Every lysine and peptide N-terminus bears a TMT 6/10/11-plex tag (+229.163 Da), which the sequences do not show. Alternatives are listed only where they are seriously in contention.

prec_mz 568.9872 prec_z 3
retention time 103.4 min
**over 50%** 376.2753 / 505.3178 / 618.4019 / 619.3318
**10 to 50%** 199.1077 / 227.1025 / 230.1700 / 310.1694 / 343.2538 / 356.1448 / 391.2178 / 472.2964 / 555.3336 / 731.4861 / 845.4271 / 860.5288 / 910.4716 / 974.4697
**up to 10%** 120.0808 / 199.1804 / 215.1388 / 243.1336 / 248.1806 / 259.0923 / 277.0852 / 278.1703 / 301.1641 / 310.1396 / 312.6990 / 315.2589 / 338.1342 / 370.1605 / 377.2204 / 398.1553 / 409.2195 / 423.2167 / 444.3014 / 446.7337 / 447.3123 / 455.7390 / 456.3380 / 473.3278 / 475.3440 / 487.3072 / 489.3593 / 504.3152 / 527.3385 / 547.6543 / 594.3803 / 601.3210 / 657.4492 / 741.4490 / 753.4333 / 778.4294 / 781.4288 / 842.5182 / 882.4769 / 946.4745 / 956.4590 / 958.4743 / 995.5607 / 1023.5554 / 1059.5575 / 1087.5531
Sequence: IEM(ox)PEELLEK
Probability: 0.99
Modified residues: oxidation on M3 | Precursor error: -1.4 ppm | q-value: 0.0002 | Protein: Trehalose 6-phosphate phosphatase (Tppl, Q9VM18) | Protein positions: 110-119 | Neutral mass: 1703.940 Da | Residues whose order the peaks leave open: P4-E5
Explained peaks: 619.33 [b3]; 505.32 [y2]; 618.40 [y3]; 376.28 [y1]; 472.30 [b2]; 974.47 [b6]; 227.10 [internal PE]; 230.17 [intact tag]; 731.49 [y4]; 555.33 [b3-64]; 910.47 [b6-64]; 356.14 [internal PEE]; 343.25 [b1]; 860.53 [y5]; 845.43 [b5]; 199.11 [internal PE-28]; 487.31 [y2-18]; 338.13 [internal PEE-18]; 781.43 [b5-64]; 1087.55 [b7]; 315.26 [a1]; 946.47 [a6]; 842.52 [y5-18]; 215.14 [internal EL-28]; 1023.56 [b7-64]; 243.13 [internal EL]; 444.30 [a2]; 601.32 [b3-18]; 1059.56 [a7]; 277.09 [internal EM(ox)]; 259.09 [internal EE]; 956.46 [b6-18]; 547.65 [prec-64^3+]

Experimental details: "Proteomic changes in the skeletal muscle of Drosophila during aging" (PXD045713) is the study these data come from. This one is from Drosophila melanogaster. Conditions of this sample: run type: fraction series; strain: w1118; material: thorax (skeletal muscle), male; mixed conditions: age 1 week and 8 weeks; fraction: 13. Proteins were cut into peptides with trypsin. Fragmentation was carried out by HCD, with Orbitrap Fusion as the instrument.